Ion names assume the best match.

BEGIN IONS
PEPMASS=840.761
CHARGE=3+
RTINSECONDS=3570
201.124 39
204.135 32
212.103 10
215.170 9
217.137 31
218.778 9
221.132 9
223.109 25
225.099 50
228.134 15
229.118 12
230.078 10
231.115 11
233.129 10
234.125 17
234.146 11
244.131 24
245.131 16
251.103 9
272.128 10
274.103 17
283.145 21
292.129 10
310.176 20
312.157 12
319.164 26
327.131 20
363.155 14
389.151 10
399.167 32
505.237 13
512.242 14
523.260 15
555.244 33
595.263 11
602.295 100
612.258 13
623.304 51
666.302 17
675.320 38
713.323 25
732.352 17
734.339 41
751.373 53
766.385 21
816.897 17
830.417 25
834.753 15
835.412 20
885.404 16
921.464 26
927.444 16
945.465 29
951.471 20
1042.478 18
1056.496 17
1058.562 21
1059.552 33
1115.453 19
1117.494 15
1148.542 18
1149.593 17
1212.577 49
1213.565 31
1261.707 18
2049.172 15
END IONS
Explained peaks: 204.14 y2 +GK; 319.16 y3 +D; 505.24 y4 +W; 602.30 y5 +P; 945.47 y8 +TLE; 1058.56 y9 +L; 225.10 b2 +HS; 927.44 b8; 1042.48 b9 +D; 1212.58 b11 +GI; 675.32 b12^2+ +H; 713.32 y6-H2O; 399.17 b7-NH3^2+; 666.30 b12-H2O^2+; 830.42 b15-NH3^2+; 951.47 b17-NH3^2+; 834.75 precursor-H2O^3+
Best match: HSWSQSTIDGIHLLTLEPWDGK
Conf.: 99%
Formula: C114H170N30O35; Calculated monoisotopic mass: 2519.2445 Da; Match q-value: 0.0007; Source protein: Alpha-mannosidase (LOC113511409, A0ABM3MAW4); Organism: Galleria mellonella; Stretches of unproven order: H1-S2, W3-I8, G10-I11, T15-E17, G21-K22

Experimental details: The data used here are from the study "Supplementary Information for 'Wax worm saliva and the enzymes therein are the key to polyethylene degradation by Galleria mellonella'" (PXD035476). In terms of species, the sample is from Galleria mellonella. Experimental condition: material: saliva; time: larva; medium: beeswax. Digestion: trypsin. Measured on Q Exactive HF.